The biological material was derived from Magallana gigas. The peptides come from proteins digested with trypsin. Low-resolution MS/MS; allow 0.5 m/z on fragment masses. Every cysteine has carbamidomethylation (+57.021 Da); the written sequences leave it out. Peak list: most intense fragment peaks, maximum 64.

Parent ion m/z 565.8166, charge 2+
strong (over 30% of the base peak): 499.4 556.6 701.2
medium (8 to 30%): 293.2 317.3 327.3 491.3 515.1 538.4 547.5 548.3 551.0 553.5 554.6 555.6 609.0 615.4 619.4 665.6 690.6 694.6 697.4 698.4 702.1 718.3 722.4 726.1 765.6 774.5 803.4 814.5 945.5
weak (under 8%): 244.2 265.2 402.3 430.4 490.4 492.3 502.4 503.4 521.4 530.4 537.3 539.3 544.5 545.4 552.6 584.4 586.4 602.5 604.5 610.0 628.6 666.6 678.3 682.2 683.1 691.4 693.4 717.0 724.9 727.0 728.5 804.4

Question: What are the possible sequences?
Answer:
1) ANMLDAVVAVK, probability 0.99

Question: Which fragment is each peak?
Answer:
ion	m/z
y3	317.3
y5	515.1
y6	586.4
y7	701.2
y8	814.5
y9	945.5
y10(2+)	530.4
precursor-H2O(2+)	556.6
y7 M+1	702.1